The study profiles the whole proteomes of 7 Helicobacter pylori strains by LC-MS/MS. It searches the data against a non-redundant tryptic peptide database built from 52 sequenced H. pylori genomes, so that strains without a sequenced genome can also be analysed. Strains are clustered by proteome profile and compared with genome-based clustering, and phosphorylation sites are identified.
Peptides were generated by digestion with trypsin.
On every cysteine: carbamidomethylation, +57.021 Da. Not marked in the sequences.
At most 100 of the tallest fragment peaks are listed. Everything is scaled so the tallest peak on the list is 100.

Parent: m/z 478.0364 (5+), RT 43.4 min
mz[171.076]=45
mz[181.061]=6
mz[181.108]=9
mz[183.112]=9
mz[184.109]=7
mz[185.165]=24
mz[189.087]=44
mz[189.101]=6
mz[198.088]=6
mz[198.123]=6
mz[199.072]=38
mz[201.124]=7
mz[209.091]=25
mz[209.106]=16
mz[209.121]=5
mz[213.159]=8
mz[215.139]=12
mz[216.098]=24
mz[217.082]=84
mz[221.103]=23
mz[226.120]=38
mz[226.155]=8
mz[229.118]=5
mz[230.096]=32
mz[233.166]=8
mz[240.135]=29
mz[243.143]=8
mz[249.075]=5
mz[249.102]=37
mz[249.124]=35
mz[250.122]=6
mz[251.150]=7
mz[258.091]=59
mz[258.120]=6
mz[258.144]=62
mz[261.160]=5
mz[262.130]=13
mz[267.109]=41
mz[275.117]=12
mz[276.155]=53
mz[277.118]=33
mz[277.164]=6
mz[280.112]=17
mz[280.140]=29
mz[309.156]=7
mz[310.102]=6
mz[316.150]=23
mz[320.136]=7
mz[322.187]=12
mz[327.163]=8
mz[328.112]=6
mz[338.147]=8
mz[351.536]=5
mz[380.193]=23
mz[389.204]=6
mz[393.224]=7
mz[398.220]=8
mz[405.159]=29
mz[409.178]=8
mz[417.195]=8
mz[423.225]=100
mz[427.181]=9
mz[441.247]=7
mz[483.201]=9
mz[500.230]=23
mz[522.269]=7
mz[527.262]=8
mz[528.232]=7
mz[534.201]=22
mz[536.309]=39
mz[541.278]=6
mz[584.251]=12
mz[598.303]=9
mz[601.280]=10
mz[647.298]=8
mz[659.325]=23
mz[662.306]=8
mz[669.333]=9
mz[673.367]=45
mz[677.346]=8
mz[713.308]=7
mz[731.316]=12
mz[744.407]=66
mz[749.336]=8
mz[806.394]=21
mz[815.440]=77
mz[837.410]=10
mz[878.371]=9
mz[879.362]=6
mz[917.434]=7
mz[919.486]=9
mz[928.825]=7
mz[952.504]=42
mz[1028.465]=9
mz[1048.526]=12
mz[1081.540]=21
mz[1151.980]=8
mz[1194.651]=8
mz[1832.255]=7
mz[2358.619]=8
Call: TNKPCFESEVLEHAAHLFEK
Probability correct: 99%
Lower-ranked matches: n/a
Modified residues: only the fixed ones
Calculated mass: 2385.1423 Da
Precursor error: +1.4 ppm
Matched intensity: 45%
Bonds covered: 11 of 19
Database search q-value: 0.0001
Order not shown by the fragments: T1-N2, K3-P4, F6-L11, E19-K20
Interpreted peaks: 276.155 [y2], 423.225 [y3], 536.309 [y4], 673.367 [y5], 744.407 [y6], 815.440 [y7], 952.504 [y8], 1081.540 [y9], 541.278 [y9++], 216.098 [b2], 441.247 [b4], 601.280 [b5], 258.144 [y2-H2O], 198.088 [b2-H2O], 199.072 [b2-NH3], 327.163 [b3-NH3], 584.251 [b5-NH3], 731.316 [b6-NH3], 280.140 [internal HAA], 316.150 [internal SEV], 320.136 [internal EHA-H2O], 322.187 [internal AHL], 338.147 [internal EHA], 380.193 [internal LEH], 393.224 [internal AAHL], 398.220 [internal HLF], 405.159 [internal PCF], 500.230 [internal NKPC], 527.262 [internal HLFE], 534.201 [internal PCFE]